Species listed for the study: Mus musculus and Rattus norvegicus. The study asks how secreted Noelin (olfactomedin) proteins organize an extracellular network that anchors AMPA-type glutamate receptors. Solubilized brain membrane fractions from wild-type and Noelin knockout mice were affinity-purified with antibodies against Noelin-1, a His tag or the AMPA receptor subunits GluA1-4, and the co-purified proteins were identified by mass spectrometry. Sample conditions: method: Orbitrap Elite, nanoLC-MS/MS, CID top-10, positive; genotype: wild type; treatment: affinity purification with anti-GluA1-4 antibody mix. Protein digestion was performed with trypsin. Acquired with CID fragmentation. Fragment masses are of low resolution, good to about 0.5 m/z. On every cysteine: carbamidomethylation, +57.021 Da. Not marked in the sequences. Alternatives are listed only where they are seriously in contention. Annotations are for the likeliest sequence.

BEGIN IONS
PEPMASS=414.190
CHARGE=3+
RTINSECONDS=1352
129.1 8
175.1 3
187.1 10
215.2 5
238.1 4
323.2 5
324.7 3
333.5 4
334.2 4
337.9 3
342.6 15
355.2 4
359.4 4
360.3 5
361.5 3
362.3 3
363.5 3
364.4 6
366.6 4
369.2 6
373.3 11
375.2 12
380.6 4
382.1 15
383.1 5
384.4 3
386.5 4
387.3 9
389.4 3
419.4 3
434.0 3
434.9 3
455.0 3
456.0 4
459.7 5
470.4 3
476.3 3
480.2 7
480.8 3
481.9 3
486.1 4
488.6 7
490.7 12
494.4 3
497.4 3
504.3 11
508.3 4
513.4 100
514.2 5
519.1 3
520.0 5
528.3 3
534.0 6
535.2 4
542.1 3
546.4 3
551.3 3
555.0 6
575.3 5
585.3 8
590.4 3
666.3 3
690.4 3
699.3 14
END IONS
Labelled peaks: 375.2 [y3], 504.3 [y4], 575.3 [y5], 690.4 [y6], 323.2 [b3], 551.3 [b5], 666.3 [b6]
Likeliest peptide: ANHPMDAEVT[+27.9949]K, 0.85; else something unlisted, 0.15
Calculated monoisotopic mass: 1239.5554 Da
Share of listed intensity explained: 10%
Cleavages seen: 5 of 10
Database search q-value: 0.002
Stretches of unproven order: A1-H3, P4-M5, V9-K11